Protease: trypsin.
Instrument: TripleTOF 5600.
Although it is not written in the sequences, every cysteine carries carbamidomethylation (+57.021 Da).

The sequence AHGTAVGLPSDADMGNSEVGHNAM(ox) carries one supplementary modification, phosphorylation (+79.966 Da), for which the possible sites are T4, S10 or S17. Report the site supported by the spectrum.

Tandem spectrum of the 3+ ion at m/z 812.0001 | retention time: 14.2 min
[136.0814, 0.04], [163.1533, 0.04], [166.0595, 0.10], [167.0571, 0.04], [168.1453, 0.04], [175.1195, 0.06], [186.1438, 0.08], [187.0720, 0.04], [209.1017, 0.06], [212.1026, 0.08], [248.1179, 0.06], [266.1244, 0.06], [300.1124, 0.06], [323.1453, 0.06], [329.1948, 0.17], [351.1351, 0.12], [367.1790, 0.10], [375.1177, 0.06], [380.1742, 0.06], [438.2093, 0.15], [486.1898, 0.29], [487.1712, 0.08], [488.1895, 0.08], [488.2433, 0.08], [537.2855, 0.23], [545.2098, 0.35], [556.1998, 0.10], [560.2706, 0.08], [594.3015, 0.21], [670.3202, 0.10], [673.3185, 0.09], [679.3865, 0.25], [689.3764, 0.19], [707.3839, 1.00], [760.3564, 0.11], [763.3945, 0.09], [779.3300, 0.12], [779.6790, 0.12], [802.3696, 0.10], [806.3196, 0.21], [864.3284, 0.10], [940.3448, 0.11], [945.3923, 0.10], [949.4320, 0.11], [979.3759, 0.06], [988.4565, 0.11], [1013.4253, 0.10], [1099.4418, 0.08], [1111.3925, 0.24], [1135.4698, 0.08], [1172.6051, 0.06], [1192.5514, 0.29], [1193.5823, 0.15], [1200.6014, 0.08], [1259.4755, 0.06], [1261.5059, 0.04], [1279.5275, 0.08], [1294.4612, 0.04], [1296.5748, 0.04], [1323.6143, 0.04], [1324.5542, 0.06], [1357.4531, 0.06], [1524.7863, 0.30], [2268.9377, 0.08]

The site is S17, and the peptide is written AHGTAVGLPSDADMGNS(ph)EVGHNAM(ox). The observation of y10++ at 556.1998, y10 at 1111.3925 and b13 at 1192.5514 is consistent with S17 and inconsistent with S10. Judged by b8 at 707.3839, y10 at 1111.3925 and b13 at 1192.5514, the fit is to S17 and not to T4.

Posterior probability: 0.95
Annotated peaks:
187.07: int(DA)
209.10: b2
248.12: b3-H2O
266.12: b3
323.15: int(HNA)
351.14: y3
367.18: b4
438.21: b5
488.19: y4
537.29: b6
545.21: y5
556.20: y10++
594.30: b7
679.39: a8
689.38: b8-H2O
707.38: b8
779.33: precursor-H3PO4+++
806.32: precursor-NH3+++
940.34: y18-H2O++
945.39: b19++
1013.43: y10-H3PO4
1099.44: b22++
1111.39: y10
1192.55: b13
1259.48: y12-H3PO4
1323.61: b14
1357.45: y12
2268.94: b23